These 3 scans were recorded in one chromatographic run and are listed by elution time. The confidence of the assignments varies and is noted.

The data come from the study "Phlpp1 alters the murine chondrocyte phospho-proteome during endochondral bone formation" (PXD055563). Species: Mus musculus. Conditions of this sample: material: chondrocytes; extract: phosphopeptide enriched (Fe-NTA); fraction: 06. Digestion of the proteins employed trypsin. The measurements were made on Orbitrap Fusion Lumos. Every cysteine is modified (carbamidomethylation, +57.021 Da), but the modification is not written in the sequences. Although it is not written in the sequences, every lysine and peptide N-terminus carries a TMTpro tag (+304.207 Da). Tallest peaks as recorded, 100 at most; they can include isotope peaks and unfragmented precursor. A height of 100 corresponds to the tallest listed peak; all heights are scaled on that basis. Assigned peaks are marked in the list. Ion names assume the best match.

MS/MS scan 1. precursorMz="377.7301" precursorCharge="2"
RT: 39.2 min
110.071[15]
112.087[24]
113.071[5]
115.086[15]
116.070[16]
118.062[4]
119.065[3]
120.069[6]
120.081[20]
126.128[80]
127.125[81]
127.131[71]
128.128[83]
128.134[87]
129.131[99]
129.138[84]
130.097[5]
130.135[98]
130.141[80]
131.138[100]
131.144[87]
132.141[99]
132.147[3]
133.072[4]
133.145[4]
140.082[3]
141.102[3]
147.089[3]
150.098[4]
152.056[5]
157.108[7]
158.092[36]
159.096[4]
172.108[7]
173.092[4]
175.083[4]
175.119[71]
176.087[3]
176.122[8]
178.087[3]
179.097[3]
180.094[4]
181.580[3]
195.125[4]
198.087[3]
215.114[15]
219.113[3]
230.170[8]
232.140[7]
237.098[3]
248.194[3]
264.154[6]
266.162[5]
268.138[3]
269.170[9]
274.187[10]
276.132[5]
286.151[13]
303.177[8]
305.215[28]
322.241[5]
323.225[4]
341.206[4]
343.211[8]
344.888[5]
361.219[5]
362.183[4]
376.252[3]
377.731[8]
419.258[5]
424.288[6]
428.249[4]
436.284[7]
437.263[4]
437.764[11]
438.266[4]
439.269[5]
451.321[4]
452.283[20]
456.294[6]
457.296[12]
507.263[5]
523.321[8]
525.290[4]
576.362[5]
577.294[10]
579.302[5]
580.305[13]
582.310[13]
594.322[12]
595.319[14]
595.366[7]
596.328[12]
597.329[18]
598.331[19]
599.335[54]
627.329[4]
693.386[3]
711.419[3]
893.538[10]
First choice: unidentified
Neutral mass: 753.446 Da

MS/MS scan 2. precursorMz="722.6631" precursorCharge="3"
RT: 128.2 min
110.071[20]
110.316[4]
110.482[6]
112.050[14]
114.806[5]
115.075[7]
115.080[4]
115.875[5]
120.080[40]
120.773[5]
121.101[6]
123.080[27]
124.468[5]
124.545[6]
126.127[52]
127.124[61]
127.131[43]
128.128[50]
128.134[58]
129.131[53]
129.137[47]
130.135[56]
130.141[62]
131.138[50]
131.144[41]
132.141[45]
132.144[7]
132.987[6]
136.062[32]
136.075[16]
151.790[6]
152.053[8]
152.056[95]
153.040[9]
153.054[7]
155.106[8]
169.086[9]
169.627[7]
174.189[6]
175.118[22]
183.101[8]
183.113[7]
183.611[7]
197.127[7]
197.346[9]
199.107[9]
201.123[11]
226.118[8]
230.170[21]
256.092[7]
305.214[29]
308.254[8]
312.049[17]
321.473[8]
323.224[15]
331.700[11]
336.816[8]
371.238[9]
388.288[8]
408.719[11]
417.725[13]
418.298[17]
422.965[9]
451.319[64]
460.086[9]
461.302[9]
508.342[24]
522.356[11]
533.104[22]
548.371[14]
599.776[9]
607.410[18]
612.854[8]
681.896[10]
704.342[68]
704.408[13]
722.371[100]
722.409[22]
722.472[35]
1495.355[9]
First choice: unidentified
Neutral mass: 2164.967 Da

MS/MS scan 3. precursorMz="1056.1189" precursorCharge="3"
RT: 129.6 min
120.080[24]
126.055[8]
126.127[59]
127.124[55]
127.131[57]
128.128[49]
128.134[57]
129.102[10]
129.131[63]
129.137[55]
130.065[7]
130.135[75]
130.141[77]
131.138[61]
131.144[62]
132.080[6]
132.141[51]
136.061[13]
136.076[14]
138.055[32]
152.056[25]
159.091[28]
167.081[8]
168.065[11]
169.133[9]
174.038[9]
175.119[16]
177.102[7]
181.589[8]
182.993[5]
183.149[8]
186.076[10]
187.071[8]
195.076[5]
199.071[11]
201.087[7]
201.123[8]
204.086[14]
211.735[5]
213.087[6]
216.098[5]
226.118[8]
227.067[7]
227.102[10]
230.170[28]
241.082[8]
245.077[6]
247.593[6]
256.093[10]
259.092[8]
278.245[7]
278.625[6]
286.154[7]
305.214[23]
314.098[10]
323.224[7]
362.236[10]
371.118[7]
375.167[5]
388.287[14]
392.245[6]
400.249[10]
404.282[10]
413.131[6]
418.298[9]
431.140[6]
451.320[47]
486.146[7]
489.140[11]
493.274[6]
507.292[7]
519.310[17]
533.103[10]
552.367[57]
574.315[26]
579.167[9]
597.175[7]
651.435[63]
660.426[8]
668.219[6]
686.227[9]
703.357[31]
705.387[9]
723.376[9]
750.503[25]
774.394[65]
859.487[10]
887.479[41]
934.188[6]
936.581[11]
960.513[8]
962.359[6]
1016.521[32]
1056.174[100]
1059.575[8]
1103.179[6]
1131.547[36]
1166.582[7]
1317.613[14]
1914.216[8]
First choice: unassigned
Neutral mass: 3165.335 Da